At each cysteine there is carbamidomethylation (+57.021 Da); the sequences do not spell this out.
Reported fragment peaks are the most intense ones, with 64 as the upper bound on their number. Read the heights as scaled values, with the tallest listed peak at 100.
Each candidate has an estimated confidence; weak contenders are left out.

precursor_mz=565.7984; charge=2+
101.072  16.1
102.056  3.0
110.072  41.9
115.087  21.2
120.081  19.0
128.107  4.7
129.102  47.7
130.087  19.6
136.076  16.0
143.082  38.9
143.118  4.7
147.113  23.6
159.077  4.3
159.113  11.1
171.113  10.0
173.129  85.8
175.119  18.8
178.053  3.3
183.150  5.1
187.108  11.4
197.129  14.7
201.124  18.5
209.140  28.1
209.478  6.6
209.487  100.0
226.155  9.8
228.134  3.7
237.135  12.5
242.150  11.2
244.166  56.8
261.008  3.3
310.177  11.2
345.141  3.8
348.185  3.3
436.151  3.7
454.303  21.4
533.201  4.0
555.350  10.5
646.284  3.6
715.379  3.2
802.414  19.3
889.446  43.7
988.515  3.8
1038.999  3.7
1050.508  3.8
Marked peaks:
y_1 +K 147.113
y_2 +P 244.166
y_4 +PI 454.303
y_5 +T 555.350
y_6 +C 715.379
y_7 +S 802.414
y_8 +S 889.446
y_9 +V 988.515
b_2 +AA 143.082
b_3 +V 242.150
y_1-H2O 129.102
y_1-NH3 130.087
y_2-H2O 226.155
a_2 115.087
SSCT internal 436.151
Candidates:
1. AAVSSCTPIPK, high, 99%
Mods: only the fixed ones
Chemical formula: C48H83N13O16S
Precursor error: +1.9 ppm
Matched intensity: 41%
Bonds covered: 8 of 10
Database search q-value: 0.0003
Protein match: UPAR/Ly6 domain-containing protein (BOX15_Mlig026439g1, A0A267DFP4)
Taxon: Macrostomum lignano

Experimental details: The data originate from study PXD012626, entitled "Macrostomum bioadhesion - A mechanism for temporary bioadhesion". The sample originates from Macrostomum lignano. The sample: strain: DV1; material: tail tissue; extract: deglycosylated. Proteins were digested with trypsin. Fragmentation: HCD; instrument: Q Exactive.